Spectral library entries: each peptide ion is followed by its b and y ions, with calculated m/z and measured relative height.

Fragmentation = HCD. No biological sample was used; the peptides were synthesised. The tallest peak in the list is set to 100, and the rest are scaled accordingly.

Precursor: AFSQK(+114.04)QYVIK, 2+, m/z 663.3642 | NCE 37
147.11 / 100.00 y1 | 219.11 / 56.98 b2 | 260.20 / 79.00 y2 | 306.14 / 6.00 b3 | 359.27 / 25.00 y3 | 522.33 / 41.99 y4
554.31 / 7.00 y8^2 | 650.39 / 39.99 y5 | 676.34 / 5.00 b5 | 892.53 / 49.00 y6 | 967.46 / 4.00 b7 | 1020.58 / 10.00 y7
1107.62 / 54.00 y8

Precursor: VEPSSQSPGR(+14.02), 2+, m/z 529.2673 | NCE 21
229.12 / 9.00 b2 | 415.21 / 100.00 y8^2 | 430.24 / 1.00 y4 | 479.73 / 2.00 y9^2 | 645.33 / 1.00 y6 | 829.42 / 13.00 y8

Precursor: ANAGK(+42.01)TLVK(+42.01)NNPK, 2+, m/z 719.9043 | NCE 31
147.11 / 1.00 y1 | 186.09 / 30.00 b2 | 244.17 / 17.00 y2 | 257.12 / 11.00 b3 | 314.15 / 7.00 b4 | 358.21 / 9.00 y3
472.25 / 18.99 y4 | 484.25 / 11.00 b5 | 563.33 / 4.00 y9^2 | 585.30 / 4.00 b6 | 591.85 / 2.00 y10^2 | 627.36 / 4.00 y11^2
642.36 / 50.00 y5 | 698.38 / 4.00 b7 | 741.43 / 49.00 y6 | 797.45 / 2.00 b8 | 854.51 / 46.00 y7 | 955.56 / 100.00 y8
967.56 / 2.00 b9 | 1125.66 / 13.00 y9 | 1182.68 / 31.01 y10 | 1253.72 / 9.00 y11